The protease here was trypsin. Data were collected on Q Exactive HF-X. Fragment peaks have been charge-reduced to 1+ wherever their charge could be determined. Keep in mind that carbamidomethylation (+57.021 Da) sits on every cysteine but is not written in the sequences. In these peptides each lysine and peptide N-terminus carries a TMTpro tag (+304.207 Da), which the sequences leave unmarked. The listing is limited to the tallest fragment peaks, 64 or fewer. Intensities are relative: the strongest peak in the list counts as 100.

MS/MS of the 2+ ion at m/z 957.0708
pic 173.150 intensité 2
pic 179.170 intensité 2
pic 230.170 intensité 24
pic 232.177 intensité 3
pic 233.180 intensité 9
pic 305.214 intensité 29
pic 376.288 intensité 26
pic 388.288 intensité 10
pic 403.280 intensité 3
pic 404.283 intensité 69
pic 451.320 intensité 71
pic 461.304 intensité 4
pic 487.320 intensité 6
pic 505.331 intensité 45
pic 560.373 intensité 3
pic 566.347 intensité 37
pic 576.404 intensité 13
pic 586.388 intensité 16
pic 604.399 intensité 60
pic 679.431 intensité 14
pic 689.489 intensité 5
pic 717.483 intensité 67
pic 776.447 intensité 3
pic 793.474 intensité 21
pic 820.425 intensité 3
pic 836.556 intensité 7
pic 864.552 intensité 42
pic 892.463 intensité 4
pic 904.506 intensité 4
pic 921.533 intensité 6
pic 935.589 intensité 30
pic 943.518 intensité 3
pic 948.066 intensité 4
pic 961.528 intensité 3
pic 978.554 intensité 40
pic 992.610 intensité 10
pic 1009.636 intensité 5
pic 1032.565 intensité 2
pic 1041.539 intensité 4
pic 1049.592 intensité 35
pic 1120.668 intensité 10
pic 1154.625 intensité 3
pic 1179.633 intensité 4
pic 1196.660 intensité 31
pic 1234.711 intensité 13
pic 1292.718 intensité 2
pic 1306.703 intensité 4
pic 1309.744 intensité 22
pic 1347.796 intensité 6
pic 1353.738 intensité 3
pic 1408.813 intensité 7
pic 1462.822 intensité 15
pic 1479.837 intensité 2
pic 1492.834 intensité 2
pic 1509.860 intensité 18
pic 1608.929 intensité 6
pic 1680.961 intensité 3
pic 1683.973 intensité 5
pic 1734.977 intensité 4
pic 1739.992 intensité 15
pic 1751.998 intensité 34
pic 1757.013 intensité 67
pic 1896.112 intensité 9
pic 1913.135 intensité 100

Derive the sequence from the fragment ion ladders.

Precursor neutral mass is 1912.127 Da (m/z 957.0708, charge state 2+).

Beginning at water plus a proton (19.018), read the y ions from the C-terminus:
y1 451.320: +432.302 = K(+304.21)
y2 566.347: +115.027 = D
y3 679.431: +113.084 = L/I
y4 793.474: +114.043 = N
y5 921.533: +128.059 = Q
y6 978.554: +57.021 = G
y7 1049.592: +71.038 = A
y8 1196.660: +147.068 = F
y9 1309.744: +113.084 = L/I
y10 1408.813: +99.069 = V
y11 1509.860: +101.047 = T
The last y ion falls 403.27 short of MH+, which corresponds to V with the terminal +304.21

b ions: N-terminus first, starting mass one proton (1.007):
b1 404.283: +403.276 = V with the terminal +304.21
b2 505.331: +101.048 = T
b3 604.399: +99.068 = V
b4 717.483: +113.084 = L/I
b5 864.552: +147.069 = F
b6 935.589: +71.037 = A
b7 992.610: +57.021 = G
b8 1120.668: +128.058 = Q
b9 1234.711: +114.043 = N
b10 1347.796: +113.085 = L/I
b11 1462.822: +115.026 = D
Going from the last b ion to the whole peptide (MH+ minus water): 432.30 = K(+304.21)

The peptide assignment is VTVLFAGQNIDK, for which the calculated mass is 1912.128 Da. Note that the steps do not separate L from I.

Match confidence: 99%
Peak labels: 1913.135 parent; 451.320 y1; 404.283 b1; 717.483 b4; 604.399 b3; 505.331 b2; 864.552 b5; 978.554 y6; 566.347 y2; 1049.592 y7; 1196.660 y8; 935.589 b6; 305.214 cleaved tag; 376.288 a1; 1309.744 y9; 793.474 y4; 1509.860 y11; 586.388 b3-H2O; 1462.822 b11; 679.431 y3; 576.404 a3; 1234.711 b9; 1120.668 b8; 992.610 b7; 836.556 a5; 1408.813 y10; 921.533 y5; 487.320 b2-H2O; 1347.796 b10; 689.489 a4; 904.506 y5-NH3; 948.066 parent-H2O 2+; 1179.633 y8-NH3; 776.447 y4-NH3; 961.528 y6-NH3; 1032.565 y7-NH3; 1492.834 y11-NH3; 1292.718 y9-NH3